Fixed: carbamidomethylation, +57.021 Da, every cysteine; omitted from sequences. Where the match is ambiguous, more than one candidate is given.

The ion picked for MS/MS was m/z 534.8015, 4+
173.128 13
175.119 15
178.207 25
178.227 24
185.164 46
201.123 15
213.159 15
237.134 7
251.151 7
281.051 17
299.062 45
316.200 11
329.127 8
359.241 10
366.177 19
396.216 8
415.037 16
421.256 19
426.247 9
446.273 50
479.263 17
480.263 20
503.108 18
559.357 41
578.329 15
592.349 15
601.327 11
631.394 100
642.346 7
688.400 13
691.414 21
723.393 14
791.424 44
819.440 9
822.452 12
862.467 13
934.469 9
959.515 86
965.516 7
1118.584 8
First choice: IVVEHIIMK(+114.04)PACPLFVR (confident)
Chemical formula: C98H162N26O23S2 | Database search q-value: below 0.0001 | Protein: Transmembrane protein 33 (TMEM33, P57088) | Residues: 213-229 | Precursor neutral mass: 2135.177 Da | Order not shown by the fragments: I1-V2, V3-H5, I7-M8, P13-L14, F15-V16
Ion assignments:
m/z 175.12: y1
m/z 185.16: a2
m/z 213.16: b2
m/z 251.15: int. HI
m/z 316.20: y5^2+
m/z 329.13: int. PAC
m/z 366.18: int. VEH
m/z 396.22: y6^2+
m/z 421.26: y3
m/z 479.26: int. VEHI
m/z 480.26: y8^2+
m/z 578.33: b5
m/z 601.33: y9^2+
m/z 631.39: y5
m/z 691.41: b6
m/z 723.39: y11^2+
m/z 791.42: y6
m/z 862.47: y7
m/z 959.52: y8

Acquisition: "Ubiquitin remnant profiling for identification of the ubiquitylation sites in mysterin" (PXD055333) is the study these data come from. The sample under study is from Homo sapiens. Sample conditions: strain: HEK293T; material: cells; genotype: mysterin wild type overexpression; extract: K-ε-GG ubiquitin remnant peptide enrichment. The protease here was trypsin. Peptides were fragmented with HCD and the spectra were recorded on Orbitrap Fusion Lumos.